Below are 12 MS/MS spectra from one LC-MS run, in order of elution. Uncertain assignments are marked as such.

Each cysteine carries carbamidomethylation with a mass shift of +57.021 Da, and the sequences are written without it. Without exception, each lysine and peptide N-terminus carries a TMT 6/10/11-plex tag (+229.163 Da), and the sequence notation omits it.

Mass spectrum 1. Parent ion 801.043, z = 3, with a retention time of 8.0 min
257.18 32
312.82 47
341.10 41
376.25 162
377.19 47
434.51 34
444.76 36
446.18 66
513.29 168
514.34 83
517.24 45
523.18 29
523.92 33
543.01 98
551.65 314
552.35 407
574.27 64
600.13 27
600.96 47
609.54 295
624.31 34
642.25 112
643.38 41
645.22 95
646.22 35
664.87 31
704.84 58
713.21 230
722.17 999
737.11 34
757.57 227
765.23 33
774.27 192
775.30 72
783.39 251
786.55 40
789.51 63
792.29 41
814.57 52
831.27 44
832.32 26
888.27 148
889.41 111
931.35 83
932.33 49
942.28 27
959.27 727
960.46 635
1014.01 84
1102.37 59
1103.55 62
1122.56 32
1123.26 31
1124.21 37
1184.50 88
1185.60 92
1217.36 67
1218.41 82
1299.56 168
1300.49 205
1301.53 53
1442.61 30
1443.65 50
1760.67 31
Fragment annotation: 257.18 is y2(2+), 376.25 is y1, 377.19 is y1 13C, 446.18 is b2, 513.29 is y2, 517.24 is b3, 523.18 is y6(2+), 551.65 is y7(2+), 574.27 is b4, 609.54 is y8(2+) or y15(3+), 624.31 is y3-H2O, 642.25 is y3, 643.38 is y3 13C, 645.22 is b5, 646.22 is b5 13C, 713.21 is y10-NH3(2+) or y10-H2O(2+), 722.17 is y10(2+), 757.57 is y11(2+), 774.27 is b6, 775.30 is b6 13C, 831.27 is b7, 832.32 is b7 13C, 888.27 is b8, 931.35 is a9, 959.27 is b9, 1102.37 is y7, 1184.50 is b11, 1217.36 is y8, 1299.56 is b12, 1442.61 is y10
Candidate: SEAGAEGGAPQN[+0.9840]GCQDEHK
Reliability: 98%

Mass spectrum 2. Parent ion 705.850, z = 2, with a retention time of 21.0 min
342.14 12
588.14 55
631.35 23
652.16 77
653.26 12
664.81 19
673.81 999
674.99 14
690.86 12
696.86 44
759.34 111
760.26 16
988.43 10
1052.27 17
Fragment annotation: 652.16 is b3, 653.26 is b3 13C, 696.86 is p-H2O(2+), 759.34 is y7, 760.26 is y7 13C
Candidate: CM[+15.9949]DISLSPSR
Reliability: 60%

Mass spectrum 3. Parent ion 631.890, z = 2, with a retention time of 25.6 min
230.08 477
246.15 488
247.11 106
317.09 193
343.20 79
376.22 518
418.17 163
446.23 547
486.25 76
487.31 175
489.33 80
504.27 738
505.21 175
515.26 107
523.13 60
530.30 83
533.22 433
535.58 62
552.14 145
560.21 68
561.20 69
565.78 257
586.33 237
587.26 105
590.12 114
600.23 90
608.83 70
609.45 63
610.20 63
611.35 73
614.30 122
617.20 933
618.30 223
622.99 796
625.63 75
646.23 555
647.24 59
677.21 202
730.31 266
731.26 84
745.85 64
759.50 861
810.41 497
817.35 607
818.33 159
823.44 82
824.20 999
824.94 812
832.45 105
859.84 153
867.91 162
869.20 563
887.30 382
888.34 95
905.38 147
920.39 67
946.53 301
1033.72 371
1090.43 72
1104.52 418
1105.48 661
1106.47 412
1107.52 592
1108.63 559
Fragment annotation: 317.09 is b1, 376.22 is y1, 418.17 is a2, 446.23 is b2, 486.25 is y2-H2O, 487.31 is y2-NH3, 504.27 is y2, 515.26 is b3-H2O, 533.22 is b3, 600.23 is y3-NH3, 617.20 is y3, 618.30 is y3 13C, 622.99 is p-H2O(2+), 646.23 is b4, 647.24 is b4 13C, 730.31 is y4, 731.26 is y4 13C, 759.50 is b5, 817.35 is y5, 818.33 is y5 13C, 887.30 is b6, 888.34 is b6 13C, 946.53 is y6
Candidate: SESLIQK
Reliability: 99%

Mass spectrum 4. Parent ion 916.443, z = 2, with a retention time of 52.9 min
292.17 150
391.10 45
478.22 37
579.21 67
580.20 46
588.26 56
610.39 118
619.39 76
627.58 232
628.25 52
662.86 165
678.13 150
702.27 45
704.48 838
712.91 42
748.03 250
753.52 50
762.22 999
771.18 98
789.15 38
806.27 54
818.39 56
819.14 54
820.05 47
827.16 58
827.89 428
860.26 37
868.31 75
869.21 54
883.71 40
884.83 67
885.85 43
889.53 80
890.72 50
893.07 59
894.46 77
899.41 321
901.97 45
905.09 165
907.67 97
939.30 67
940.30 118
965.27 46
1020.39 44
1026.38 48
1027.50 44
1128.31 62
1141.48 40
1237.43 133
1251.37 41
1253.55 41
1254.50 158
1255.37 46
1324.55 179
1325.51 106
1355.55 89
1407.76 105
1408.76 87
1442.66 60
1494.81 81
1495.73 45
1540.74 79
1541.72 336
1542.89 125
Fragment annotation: 292.17 is y2, 391.10 is y3, 579.21 is y5, 806.27 is y7, 868.31 is b5, 869.21 is b5 13C, 907.67 is p-H2O(2+), 939.30 is b6, 1026.38 is b7, 1253.55 is b9, 1540.74 is b12
Candidate: EM[+15.9949]AQYASNITSVLC
Reliability: 85%

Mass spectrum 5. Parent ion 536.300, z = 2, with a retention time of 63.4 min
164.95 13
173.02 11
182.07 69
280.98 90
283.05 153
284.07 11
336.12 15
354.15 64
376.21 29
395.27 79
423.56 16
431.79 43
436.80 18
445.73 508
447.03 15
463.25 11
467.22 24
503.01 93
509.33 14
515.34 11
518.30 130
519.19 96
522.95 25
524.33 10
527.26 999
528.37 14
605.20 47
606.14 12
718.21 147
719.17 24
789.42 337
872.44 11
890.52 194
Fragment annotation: 182.07 is y1, 283.05 is y2, 354.15 is y3, 467.22 is y4, 527.26 is p-H2O(2+), 605.20 is b3, 606.14 is b3 13C, 718.21 is b4, 719.17 is b4 13C, 789.42 is b5, 872.44 is b6-H2O, 890.52 is b6
Candidate: DLFIATY
Reliability: 98%

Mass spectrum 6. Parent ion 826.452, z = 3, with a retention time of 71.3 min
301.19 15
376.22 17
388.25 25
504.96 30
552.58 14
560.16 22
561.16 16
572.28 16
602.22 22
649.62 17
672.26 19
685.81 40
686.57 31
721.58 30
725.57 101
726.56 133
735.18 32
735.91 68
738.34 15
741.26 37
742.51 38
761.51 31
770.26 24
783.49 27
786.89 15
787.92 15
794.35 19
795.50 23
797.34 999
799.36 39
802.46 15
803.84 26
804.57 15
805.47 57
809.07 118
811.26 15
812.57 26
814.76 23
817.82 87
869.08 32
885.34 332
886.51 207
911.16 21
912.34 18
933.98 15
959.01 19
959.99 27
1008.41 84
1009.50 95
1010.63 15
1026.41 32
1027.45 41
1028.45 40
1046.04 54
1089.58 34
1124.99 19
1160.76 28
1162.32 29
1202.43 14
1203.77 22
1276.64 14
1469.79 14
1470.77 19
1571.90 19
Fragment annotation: nothing assigned
Candidate: none found

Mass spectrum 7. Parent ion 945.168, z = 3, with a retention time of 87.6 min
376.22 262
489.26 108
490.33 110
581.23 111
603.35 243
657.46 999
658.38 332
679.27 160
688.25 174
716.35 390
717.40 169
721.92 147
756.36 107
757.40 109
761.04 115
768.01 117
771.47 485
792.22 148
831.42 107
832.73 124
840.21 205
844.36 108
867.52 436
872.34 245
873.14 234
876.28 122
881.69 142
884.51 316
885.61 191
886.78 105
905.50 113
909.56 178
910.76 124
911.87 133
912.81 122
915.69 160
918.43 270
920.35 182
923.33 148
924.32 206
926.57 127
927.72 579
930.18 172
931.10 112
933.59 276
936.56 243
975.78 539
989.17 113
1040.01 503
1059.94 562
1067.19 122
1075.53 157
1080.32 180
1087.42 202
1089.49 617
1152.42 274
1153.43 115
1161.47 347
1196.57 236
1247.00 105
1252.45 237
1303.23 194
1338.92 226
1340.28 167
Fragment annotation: 376.22 is y1, 489.26 is y2, 603.35 is b3, 657.46 is y4, 658.38 is y4 13C, 716.35 is b4, 717.40 is b4 13C, 756.36 is y5, 768.01 is y12(2+), 792.22 is b12(2+), 832.73 is y13(2+), 867.52 is y6-NH3, 884.51 is y6, 885.61 is y6 13C, 918.43 is b14(2+), 975.78 is b15(2+), 1059.94 is y17(2+), 1089.49 is b17(2+), 1196.57 is y19(2+)
Candidate: NVCLPPEMEVALTEDQVPALK with a sodium ion in place of a proton (+21.982 Da); the site is not settled
Reliability: 90%

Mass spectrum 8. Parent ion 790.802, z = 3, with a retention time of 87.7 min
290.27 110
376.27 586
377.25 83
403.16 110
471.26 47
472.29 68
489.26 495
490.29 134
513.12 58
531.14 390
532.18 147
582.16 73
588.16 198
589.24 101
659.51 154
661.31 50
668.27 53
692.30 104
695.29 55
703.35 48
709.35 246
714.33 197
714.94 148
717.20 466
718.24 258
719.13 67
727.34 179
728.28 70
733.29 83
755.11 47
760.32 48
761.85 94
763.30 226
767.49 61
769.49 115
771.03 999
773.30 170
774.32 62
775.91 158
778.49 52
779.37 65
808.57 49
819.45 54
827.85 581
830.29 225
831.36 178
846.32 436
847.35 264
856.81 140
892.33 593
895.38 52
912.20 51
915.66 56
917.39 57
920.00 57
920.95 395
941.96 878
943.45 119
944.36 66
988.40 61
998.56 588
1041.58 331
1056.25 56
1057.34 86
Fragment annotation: 376.27 is y1, 377.25 is y1 13C, 471.26 is y2-H2O, 472.29 is y2-NH3, 489.26 is y2, 490.29 is y2 13C, 588.16 is y3, 589.24 is y3 13C, 659.51 is y4, 692.30 is b12(2+), 709.35 is b5-H2O, 727.34 is b5 or b13(2+), 856.81 is b15(2+), 892.33 is b16(2+), 917.39 is y6, 941.96 is b17(2+), 988.40 is y7, 998.56 is b18(2+)
Candidate: LVDAVTSSGPILAEEAVLK
Reliability: 90%

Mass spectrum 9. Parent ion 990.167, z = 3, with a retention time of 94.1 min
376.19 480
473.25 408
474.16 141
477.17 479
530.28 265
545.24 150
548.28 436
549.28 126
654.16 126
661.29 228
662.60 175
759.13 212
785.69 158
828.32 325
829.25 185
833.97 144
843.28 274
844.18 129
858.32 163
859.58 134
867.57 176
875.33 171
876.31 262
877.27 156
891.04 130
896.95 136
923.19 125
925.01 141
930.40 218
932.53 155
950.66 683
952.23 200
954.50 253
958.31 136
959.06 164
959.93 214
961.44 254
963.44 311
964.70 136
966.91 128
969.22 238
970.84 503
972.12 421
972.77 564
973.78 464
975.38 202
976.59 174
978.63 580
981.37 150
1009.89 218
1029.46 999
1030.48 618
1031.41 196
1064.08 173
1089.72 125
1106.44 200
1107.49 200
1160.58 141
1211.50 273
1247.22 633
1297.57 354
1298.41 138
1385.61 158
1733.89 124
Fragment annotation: 376.19 is y1, 477.17 is y2, 530.28 is y3-H2O, 548.28 is y3, 549.28 is y3 13C, 661.29 is y4, 785.69 is b12(2+), 843.28 is b7, 844.18 is b7 13C, 858.32 is b13-H2O(2+), 867.57 is b13(2+), 950.66 is y6, 961.44 is y14-H2O(2+), 970.84 is y14(2+), 1009.89 is b16(2+), 1029.46 is b8, 1030.48 is b8 13C, 1106.44 is y8, 1211.50 is b19(2+) or y19-H2O(2+), 1297.57 is b21(2+), 1733.89 is b13
Candidate: AVEGSGLWPEEWYEGVCEIATK
Reliability: 90%

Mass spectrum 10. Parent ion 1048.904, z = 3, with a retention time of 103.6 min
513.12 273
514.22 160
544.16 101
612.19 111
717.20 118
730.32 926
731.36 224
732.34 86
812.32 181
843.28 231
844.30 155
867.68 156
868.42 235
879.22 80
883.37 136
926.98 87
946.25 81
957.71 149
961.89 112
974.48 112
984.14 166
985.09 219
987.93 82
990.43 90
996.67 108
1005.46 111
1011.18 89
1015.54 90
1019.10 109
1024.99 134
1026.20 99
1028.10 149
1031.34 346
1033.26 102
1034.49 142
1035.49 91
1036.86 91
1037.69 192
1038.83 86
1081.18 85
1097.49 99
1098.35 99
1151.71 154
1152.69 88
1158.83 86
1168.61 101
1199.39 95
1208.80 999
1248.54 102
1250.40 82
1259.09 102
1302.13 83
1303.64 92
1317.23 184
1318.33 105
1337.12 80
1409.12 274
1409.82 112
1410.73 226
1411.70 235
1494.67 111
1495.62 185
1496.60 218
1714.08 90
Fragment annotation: 513.12 is y5, 544.16 is b4, 612.19 is y6, 730.32 is b6, 731.36 is b6 13C, 812.32 is y8, 843.28 is b7, 844.30 is b7 13C, 883.37 is y9, 1015.54 is b18-H2O(2+), 1081.18 is b19(2+), 1097.49 is y11, 1151.71 is y22(2+), 1208.80 is b22-H2O(2+), 1337.12 is y26(2+), 1409.12 is y28(2+), 1410.73 is y14, 1411.70 is y14 13C, 1496.60 is b13
Candidate: VGSAADIPINISETDLSLLTATVVPPSGR with a sodium ion in place of a proton (+21.982 Da) (unlocalised)
Reliability: 40%

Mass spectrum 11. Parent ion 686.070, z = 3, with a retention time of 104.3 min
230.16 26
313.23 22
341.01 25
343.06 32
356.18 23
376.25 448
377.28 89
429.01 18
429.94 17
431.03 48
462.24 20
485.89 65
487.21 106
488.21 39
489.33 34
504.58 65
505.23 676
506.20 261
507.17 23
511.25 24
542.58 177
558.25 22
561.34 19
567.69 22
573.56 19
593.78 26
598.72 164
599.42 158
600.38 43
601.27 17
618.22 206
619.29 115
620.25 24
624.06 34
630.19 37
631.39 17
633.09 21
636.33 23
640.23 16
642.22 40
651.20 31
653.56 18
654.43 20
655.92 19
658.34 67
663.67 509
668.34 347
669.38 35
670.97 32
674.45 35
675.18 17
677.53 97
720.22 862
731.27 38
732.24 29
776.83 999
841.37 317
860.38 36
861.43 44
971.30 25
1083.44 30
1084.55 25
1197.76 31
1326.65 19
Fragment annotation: 376.25 is y1, 377.28 is y1 13C, 485.89 is b6(2+), 487.21 is y6(2+) or y2-NH3, 542.58 is b7(2+), 598.72 is b8(2+), 720.22 is b10(2+), 776.83 is b11(2+), 841.37 is b5 or b12(2+), 860.38 is y5, 1083.44 is b7, 1084.55 is b7 13C, 1197.76 is y8-H2O
Candidate: IQQLQ[+0.9840]EILQDLQK
Reliability: 45%
Also possible: IQQ[+0.9840]LQEILQDLQK (15%); IQ[+0.9840]QLQEILQDLQK (15%); RPTSAQGRLEGNALK (5%)

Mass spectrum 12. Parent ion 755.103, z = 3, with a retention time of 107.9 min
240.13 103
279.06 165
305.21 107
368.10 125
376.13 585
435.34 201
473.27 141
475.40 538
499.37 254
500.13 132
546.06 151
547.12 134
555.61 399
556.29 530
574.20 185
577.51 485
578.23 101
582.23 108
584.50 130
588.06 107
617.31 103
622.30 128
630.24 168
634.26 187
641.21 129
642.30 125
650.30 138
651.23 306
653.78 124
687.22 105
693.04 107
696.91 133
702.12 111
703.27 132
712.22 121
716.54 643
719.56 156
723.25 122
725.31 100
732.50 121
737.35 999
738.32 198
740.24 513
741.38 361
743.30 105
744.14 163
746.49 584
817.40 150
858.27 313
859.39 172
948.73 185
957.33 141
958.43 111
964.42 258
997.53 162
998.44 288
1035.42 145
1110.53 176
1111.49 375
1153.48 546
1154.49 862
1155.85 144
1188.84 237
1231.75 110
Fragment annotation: 368.10 is y3, 555.61 is b9(2+), 577.51 is y10(2+), 582.23 is y5, 634.26 is y11(2+), 641.21 is b5, 653.78 is b11(2+), 703.27 is b12(2+), 740.24 is b6, 858.27 is y7, 859.39 is y7 13C, 948.73 is b16(2+), 957.33 is y8, 997.53 is b8, 998.44 is b17(2+), 1110.53 is b9, 1153.48 is y10
Candidate: ALGLGVEQLPVVFEDVVLH
Reliability: 99%

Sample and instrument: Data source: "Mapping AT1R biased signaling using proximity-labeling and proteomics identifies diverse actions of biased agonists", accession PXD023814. The specimen is from Homo sapiens. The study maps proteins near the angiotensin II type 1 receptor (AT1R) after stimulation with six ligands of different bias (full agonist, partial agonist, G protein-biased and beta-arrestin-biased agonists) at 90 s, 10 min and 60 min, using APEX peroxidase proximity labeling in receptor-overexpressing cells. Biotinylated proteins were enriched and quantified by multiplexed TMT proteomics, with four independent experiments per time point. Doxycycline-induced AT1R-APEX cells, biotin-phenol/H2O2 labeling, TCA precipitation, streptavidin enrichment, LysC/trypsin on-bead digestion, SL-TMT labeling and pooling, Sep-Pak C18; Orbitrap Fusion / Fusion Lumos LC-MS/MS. Conditions of this sample: material: cells (streptavidin-enriched proximity-labeled proteins); genotype: doxycycline-inducible AT1R-APEX overexpression; extract: biotin-streptavidin enrichment; method: TMT multiplexed labeling, Orbitrap. The peptides come from proteins digested with trypsin. The experiment used CID for fragmentation. Fragment m/z values are accurate only to about 0.5.